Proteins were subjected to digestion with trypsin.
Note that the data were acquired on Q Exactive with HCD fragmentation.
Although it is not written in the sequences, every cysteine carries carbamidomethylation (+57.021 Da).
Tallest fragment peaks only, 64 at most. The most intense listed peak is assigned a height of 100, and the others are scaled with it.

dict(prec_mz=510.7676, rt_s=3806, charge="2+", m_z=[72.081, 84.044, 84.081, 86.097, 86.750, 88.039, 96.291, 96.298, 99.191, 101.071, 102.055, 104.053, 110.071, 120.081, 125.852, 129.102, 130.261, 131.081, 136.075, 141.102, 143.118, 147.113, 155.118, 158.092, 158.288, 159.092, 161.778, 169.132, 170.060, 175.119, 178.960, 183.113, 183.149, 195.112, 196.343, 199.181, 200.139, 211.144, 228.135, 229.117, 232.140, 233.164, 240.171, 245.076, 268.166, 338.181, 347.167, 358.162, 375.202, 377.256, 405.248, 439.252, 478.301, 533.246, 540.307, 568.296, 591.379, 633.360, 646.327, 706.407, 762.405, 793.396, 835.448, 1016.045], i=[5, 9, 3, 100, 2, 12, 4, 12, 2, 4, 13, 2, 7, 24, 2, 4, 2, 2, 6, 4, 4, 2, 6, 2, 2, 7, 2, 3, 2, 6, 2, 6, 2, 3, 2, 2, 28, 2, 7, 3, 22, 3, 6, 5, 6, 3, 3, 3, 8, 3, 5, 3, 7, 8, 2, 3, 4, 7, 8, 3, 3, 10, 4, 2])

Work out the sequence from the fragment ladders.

The precursor sits at m/z 510.7676 with charge 2+, so the neutral mass is 1019.521 Da.

From a start of water plus a proton (19.018), the y ions read from the C-terminal end:
y1 175.119: +156.101 = R
y2 232.140: +57.021 = G
y3 347.167: +115.027 = D
y4 533.246: +186.079 = W
y5 646.327: +113.081 = L/I
y6 793.396: +147.069 = F
How far from the last y ion to MH+? 227.13 = a gap that could be A + R, or L/I + N, or Q + V

b ladder, read from the N-terminal end, beginning with a proton (1.007):
b2 228.135: +227.128 = a gap that could be A + R, or L/I + N, or Q + V
b3 375.202: +147.067 = F

That gives [gap 227.128]FLWDGR; these steps do not settle the rest. Any L could be I.

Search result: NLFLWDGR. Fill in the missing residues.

NL accounts for the 227.128 gap (calc. 227.127).
Peptide mass: 1019.519 Da (calculated).

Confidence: 0.99
Labelled peaks: y1 (175.12), y2 (232.14), y3 (347.17), y4 (533.25), y5 (646.33), y6 (793.40), b2 (228.14), b3 (375.20), y1-NH3 (158.09), a2 (200.14), L/I immonium (86.10), D immonium (88.04), F immonium (120.08), W immonium (159.09)